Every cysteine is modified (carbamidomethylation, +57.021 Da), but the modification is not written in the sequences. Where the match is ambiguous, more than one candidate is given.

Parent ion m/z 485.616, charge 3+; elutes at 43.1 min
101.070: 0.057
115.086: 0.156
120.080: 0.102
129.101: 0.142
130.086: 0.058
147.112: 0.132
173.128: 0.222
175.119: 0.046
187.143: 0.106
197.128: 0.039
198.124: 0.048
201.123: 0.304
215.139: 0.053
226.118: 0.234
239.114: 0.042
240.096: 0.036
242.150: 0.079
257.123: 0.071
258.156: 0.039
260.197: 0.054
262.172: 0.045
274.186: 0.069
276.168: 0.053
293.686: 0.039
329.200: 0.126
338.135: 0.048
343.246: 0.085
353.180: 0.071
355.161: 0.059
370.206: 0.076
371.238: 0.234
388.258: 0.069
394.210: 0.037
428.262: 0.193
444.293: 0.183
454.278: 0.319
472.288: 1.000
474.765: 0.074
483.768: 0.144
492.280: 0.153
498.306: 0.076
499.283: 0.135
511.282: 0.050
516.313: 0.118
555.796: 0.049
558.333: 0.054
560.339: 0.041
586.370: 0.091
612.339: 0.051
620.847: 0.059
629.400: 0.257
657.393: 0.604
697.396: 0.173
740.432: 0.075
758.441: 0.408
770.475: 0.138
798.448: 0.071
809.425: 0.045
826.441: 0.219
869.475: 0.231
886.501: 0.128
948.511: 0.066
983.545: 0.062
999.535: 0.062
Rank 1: RTLTPQELQQLK
Assignment confidence: confident
Not ruled out: none in contention
Modified residues: none
Monoisotopic mass: 1453.8253 Da
Share of listed intensity explained: 66%
Backbone bonds with an ion: 10 of 11
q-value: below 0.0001
From protein: Rhoptry neck protein RON8 (RON8, S8F1T4)
Location: 1535-1546
Protein's organism: Toxoplasma gondii
Precursor neutral mass: 1453.826 Da
Residues the ladder does not order: R1-T2
Peak labels: 101.07 imm. Q; 129.10 y1-H2O; 130.09 y1-NH3; 147.11 y1; 187.14 internal TL-CO; 197.13 internal TL-H2O; 198.12 internal PQ-CO; 215.14 internal TL; 226.12 internal PQ; 242.15 internal LQ; 257.12 internal QQ; 258.16 b2; 260.20 y2; 276.17 b5-H2O²⁺; 343.25 a3; 355.16 internal PQE; 370.21 internal LQQ; 371.24 b3; 388.26 y3; 444.29 a4; 454.28 b4-H2O; 472.29 b4; 483.77 y8-NH3²⁺; 492.28 y8²⁺; 498.31 y4-H2O; 499.28 y4-NH3; 516.31 y4; 629.40 y5; 697.40 b6; 740.43 y6-H2O; 758.44 y6; 798.45 a7; 809.43 b7-NH3; 826.44 b7; 869.48 y7-NH3; 886.50 y7; 983.55 y8

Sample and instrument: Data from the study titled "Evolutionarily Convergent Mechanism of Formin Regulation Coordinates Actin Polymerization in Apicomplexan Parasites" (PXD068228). Species: Toxoplasma gondii ME49. Sample conditions: strain: ME49; extract: in-gel tryptic digest. Proteins were subjected to digestion with trypsin. MS instrument: Orbitrap Eclipse.